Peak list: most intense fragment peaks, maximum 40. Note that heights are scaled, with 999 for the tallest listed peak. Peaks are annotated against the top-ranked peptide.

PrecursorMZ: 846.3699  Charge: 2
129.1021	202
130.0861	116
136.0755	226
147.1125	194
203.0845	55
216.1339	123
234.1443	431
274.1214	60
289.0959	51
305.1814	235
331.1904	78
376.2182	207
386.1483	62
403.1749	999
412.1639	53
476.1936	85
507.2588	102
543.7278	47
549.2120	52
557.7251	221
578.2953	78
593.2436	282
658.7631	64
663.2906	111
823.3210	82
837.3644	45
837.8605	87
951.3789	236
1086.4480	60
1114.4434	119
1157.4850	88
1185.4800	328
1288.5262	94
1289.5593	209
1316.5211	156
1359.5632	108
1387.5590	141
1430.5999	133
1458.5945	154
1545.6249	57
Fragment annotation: 147.1125 (y1), 234.1443 (y2), 305.1814 (y3), 376.2182 (y4), 507.2588 (y5), 578.2953 (y6), 1289.5593 (y11), 403.1749 (b3), 663.2906 (b5), 823.3210 (b6), 951.3789 (b7), 476.1936 (b7^2), 1114.4434 (b8), 557.7251 (b8^2), 1185.4800 (b9), 593.2436 (b9^2), 1316.5211 (b10), 658.7631 (b10^2), 1387.5590 (b11), 1458.5945 (b12), 1545.6249 (b13), 129.1021 (y1-H2O), 130.0861 (y1-NH3), 216.1339 (y2-H2O), 386.1483 (b3-NH3), 549.2120 (b8-NH3^2), 1086.4480 (a8), 1157.4850 (a9), 1288.5262 (a10), 1359.5632 (a11), 1430.5999 (a12), 837.3644 (precursor-H2O^2), 837.8605 (precursor-NH3^2), 203.0845 (AM internal), 274.1214 (AMA internal), 289.0959 (C[+57.0215]Q internal), 136.0755 (imm(Y))
Ranked matches:
1) RMDPYC[+57.0215]QYAMAASK - 99%
Modifications: carbamidomethylation on C6; Theoretical neutral mass: 1690.7266 Da; Mass error: -0.8 ppm; Cleavages seen: 10 of 13; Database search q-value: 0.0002; Source protein: 3-oxoacyl-[acyl-carrier-protein] synthase 2 (Cthe_0932, A3DDY7); Organism: Acetivibrio thermocellus; Precursor neutral mass: 1690.725 Da; Order not shown by the fragments: R1-D3, P4-Y5

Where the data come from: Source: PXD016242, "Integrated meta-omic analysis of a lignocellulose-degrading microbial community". Experimental condition: organism: SEM1b microbial consortium (Ruminiclostridium thermocellum, Coprothermobacter proteolyticus, Methanothermobacter thermautotrophicus and others); material: cells from culture; medium: spruce cellulose medium; time: 13 h. Digestion protease: trypsin. These are HCD spectra acquired on Q Exactive.